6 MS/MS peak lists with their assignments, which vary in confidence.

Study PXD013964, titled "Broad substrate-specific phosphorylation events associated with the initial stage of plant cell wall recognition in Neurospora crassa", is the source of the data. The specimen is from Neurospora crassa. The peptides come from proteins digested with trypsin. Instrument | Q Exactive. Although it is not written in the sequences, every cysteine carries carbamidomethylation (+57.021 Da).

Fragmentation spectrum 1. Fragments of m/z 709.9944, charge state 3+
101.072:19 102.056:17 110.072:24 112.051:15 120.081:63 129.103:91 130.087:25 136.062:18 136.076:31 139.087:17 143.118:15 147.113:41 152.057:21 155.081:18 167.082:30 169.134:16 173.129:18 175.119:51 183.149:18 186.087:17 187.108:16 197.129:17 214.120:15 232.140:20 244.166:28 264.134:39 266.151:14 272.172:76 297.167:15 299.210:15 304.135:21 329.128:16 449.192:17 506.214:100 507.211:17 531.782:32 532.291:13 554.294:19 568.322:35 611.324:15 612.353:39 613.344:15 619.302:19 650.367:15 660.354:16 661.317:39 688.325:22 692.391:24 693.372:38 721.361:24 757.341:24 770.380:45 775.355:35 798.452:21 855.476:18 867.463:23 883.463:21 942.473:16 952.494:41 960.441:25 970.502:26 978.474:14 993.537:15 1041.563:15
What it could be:
#1 ERPVSSGGLSVGQSS[Phospho]IGGCGR selected as M+1 (90%)
#2 ERPVSSGGLSVGQS[Phospho]SIGGCGR selected as M+1 (10%)
Observed mass: 2126.961 Da (M+1 peak); Residues the ladder does not order: E1-G8, V11-S15, G18-C19
Peak identities (best match): 101.07 = imm Q, 102.06 = a(1), 175.12 = y(1), 232.14 = y(2), 449.19 = y(4), 506.21 = y(5), 619.30 = y(6), 688.33 = y(7)-H3PO4, 770.38 = b(8), 775.36 = y(8)-H3PO4, 883.46 = b(9), 970.50 = b(10)

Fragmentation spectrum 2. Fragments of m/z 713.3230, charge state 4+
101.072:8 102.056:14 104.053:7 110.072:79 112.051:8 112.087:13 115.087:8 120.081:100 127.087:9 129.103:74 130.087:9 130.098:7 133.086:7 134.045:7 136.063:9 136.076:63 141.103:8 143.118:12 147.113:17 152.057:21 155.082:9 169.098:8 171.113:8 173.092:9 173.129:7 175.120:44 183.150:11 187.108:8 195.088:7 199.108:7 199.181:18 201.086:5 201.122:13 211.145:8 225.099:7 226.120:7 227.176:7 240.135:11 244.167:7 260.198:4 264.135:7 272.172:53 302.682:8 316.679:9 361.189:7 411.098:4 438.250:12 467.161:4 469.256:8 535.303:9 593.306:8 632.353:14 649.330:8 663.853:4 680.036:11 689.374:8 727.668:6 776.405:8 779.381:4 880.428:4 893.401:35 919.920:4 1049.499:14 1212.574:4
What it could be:
#1 LSRYEEDVGYFNHVEHSGPPPS[Phospho]PR selected as M+1 (95%)
Observed mass: 2849.263 Da (M+1 peak); Residues the ladder does not order: L1-S2, R3-E5, E6-D7, V8-G9, F11-E15, H16-S22
Peak identities: 102.06 = imm E, 110.07 = imm H, 112.09 = imm R-NH3, 120.08 = imm F, 127.09 = int. GP-CO, 136.08 = imm Y, 155.08 = int. GP, 173.13 = a(2), 175.12 = y(1), 201.12 = b(2), 225.10 = int. HS, 272.17 = y(2), 316.68 = y(6)-H3PO4 2+, 438.25 = y(4)-H3PO4, 535.30 = y(5)-H3PO4, 632.35 = y(6)-H3PO4, 649.33 = b(5), 689.37 = y(7)-H3PO4, 776.41 = y(8)-H3PO4, 880.43 = y(16)-H3PO4 2+, 893.40 = b(7), 919.92 = b(15) 2+, 1049.50 = b(9), 1212.57 = b(10)

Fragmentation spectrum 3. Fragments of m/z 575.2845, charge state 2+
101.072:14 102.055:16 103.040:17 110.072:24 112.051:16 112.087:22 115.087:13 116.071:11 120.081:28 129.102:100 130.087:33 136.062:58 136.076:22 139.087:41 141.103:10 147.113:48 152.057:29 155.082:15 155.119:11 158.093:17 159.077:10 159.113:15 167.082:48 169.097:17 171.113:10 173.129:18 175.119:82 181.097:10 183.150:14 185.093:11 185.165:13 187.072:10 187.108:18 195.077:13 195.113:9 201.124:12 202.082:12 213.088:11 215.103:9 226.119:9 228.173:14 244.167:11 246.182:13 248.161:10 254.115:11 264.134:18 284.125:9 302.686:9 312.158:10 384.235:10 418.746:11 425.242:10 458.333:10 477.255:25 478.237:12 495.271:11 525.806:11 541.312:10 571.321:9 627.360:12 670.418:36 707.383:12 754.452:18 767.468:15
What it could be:
#1 VDS[Phospho]PPDVLVK selected as M+1 (99%)
Observed mass: 1148.554 Da (M+1 peak); Residues the ladder does not order: V1-D2, P5-D6, V7-L8
Peak identities: 129.10 = y(1)-H2O, 130.09 = y(1)-NH3, 147.11 = y(1), 187.11 = a(2), 215.10 = b(2), 228.17 = y(2)-H2O, 246.18 = y(2), 284.13 = b(3)-H3PO4, 384.24 = y(7) 2+, 418.75 = y(8)-H3PO4 2+, 458.33 = y(4), 670.42 = y(6), 767.47 = y(7)

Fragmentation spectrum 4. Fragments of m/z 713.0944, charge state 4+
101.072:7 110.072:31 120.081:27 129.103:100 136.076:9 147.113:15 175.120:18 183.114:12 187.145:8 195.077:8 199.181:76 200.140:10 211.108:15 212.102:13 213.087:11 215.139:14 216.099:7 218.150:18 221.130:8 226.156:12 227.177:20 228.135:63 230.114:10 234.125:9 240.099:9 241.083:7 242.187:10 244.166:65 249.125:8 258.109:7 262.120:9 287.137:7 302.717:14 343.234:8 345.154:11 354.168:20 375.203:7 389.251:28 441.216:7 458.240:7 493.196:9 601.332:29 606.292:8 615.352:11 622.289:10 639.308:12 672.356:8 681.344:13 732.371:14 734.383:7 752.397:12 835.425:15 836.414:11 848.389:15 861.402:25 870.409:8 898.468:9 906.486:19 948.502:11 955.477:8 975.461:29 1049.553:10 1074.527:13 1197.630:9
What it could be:
#1 QELANTLLKPS[Phospho]TSSSHVNEMPDLTR selected as M+1 (25%)
#2 QELANTLLKPSTS[Phospho]SSHVNEMPDLTR selected as M+1 (20%)
#3 QELANTLLKPST[Phospho]SSSHVNEMPDLTR selected as M+1 (15%)
#4 QELANTLLKPSTSS[Phospho]SHVNEMPDLTR selected as M+1 (15%)
#5 another sequence or form (25%)
Observed mass: 2848.348 Da (M+1 peak)
Peak identities (best match): 101.07 = a(1), 110.07 = imm H, 175.12 = y(1), 230.11 = a(2), 240.10 = b(2)-H2O, 241.08 = b(2)-NH3, 258.11 = b(2), 287.14 = int. ANT, 354.17 = b(3)-NH3, 389.25 = y(3), 601.33 = y(5), 606.29 = y(10) 2+, 639.31 = b(6)-H2O, 732.37 = y(6), 752.40 = b(7)-H2O, 870.41 = y(16)-H3PO4 2+, 975.46 = y(8), 1074.53 = y(9)

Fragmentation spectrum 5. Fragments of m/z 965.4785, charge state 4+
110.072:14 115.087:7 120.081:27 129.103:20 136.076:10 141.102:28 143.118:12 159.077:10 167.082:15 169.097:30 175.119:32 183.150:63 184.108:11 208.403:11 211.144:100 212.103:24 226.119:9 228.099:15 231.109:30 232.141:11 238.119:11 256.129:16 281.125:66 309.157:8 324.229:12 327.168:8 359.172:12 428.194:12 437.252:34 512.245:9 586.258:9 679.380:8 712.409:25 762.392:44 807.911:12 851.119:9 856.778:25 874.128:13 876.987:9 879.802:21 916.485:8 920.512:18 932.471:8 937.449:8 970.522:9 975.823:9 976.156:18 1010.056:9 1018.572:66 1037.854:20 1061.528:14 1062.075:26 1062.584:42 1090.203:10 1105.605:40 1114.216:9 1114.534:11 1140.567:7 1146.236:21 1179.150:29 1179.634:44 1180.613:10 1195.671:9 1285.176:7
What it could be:
#1 IPLPASAGGAPGNGGVRPSFGGLDAAVSNGRQS[Phospho]PATFNGR selected as M+1 (20%)
#2 IPLPAS[Phospho]AGGAPGNGGVRPSFGGLDAAVSNGRQSPATFNGR selected as M+1 (20%)
#3 IPLPASAGGAPGNGGVRPS[Phospho]FGGLDAAVSNGRQSPATFNGR selected as M+1 (10%)
#4 IPLPASAGGAPGNGGVRPSFGGLDAAVS[Phospho]NGRQSPATFNGR selected as M+1 (5%)
#5 another sequence or form (45%)
Observed mass: 3857.885 Da (M+1 peak)
Peak identities (best match): 120.08 = imm F, 175.12 = y(1), 183.15 = a(2), 211.14 = b(2), 226.12 = int. GAP, 232.14 = y(2), 238.12 = int. PAS-H2O, 256.13 = int. PAS, 324.23 = b(3), 327.17 = int. PASA, 762.39 = y(7), 807.91 = y(16)-H3PO4 2+

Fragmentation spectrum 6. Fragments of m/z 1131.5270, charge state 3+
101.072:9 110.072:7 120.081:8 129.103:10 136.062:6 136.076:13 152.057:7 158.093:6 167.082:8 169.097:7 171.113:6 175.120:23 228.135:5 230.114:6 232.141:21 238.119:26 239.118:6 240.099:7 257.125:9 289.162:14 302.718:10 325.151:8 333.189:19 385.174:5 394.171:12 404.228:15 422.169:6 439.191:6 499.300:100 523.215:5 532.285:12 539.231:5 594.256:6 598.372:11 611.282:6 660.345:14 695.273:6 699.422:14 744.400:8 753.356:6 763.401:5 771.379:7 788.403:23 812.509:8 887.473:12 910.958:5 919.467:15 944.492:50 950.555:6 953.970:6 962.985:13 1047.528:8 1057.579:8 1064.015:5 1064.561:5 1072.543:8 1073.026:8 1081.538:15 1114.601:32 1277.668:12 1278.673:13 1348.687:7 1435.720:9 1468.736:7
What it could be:
#1 GNN[Deamidated]GLTAAAS[Phospho]PTTQSTQQFSAYGLGVQQQATGR selected as M+1 (60%)
#2 GN[Deamidated]NGLTAAAS[Phospho]PTTQSTQQFSAYGLGVQQQATGR selected as M+1 (15%)
#3 GNNGLTAAAS[Phospho]PTTQSTQQFSAYGLGVQQQATGR selected as M+2 (5%)
#4 another sequence or form (20%)
Observed mass: 3391.559 Da (M+1 peak)
Peak identities (best match): 101.07 = imm Q, 120.08 = imm F, 136.08 = imm Y, 158.09 = y(1)-NH3, 171.11 = int. GL, 175.12 = y(1), 228.14 = int. VQ, 230.11 = int. TQ, 232.14 = y(2), 257.13 = int. QQ, 333.19 = y(3), 404.23 = y(4), 439.19 = b(5)-H2O, 532.29 = y(5), 611.28 = b(7)-H2O, 660.35 = y(6), 753.36 = b(9)-H2O, 771.38 = y(7)-NH3, 788.40 = y(7), 887.47 = y(8), 910.96 = y(17)-H2O 2+, 944.49 = y(9), 1057.58 = y(10), 1114.60 = y(11), 1277.67 = y(12), 1278.67 = y(12) 13C